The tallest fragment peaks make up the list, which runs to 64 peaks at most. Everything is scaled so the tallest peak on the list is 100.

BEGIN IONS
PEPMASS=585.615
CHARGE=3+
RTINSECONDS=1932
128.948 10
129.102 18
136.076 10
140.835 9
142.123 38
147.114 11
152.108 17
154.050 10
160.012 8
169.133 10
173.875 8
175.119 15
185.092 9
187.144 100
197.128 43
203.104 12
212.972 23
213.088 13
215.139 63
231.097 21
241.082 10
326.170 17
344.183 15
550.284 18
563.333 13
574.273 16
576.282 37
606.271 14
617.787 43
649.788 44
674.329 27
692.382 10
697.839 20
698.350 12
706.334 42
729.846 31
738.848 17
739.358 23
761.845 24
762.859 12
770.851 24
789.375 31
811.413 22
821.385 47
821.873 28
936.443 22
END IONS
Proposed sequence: LTELSM[+15.9949]QDEELM[+15.9949]KR, probability 0.99
Modified residues: oxidation on M6 and oxidation on M12
Formula: C71H123N19O28S2
Monoisotopic mass: 1753.8226 Da
Share of listed intensity explained: 63%
Cleavages seen: 9 of 13
Protein: Mitochondrial import inner membrane translocase subunit Tim10 (TIMM10, Q2NKR1)
Residues: 69-82
Species: Bos taurus
Observed mass: 1753.823 Da
Residues whose order the peaks leave open: M6-Q7, D8-E9, L11-K13
Fragment assignments: 175.119 y1, 187.144 a2, 197.128 b2-18, 203.104 internal-TE-28, 213.088 internal-TE-18, 215.139 b2, 231.097 internal-TE, 326.170 b3-18, 344.183 b3, 563.333 y4, 574.273 y9-64^2+, 606.271 y9^2+, 617.787 y10-64^2+, 649.788 y10^2+, 674.329 y11-64^2+, 692.382 y5, 706.334 y11^2+, 738.848 y12-64^2+, 761.845 y12-18^2+, 770.851 y12^2+, 789.375 y13-64^2+, 821.385 y13^2+, 936.443 y7

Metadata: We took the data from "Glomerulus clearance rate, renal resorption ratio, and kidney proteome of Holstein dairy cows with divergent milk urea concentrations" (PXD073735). The sample comes from Bos taurus. Sample details: strain: German Holstein; material: kidney cortex and medulla; medium: total mixed ration, 15% crude protein. Proteins were subjected to digestion with trypsin. The instrument in this experiment was Q Exactive HF.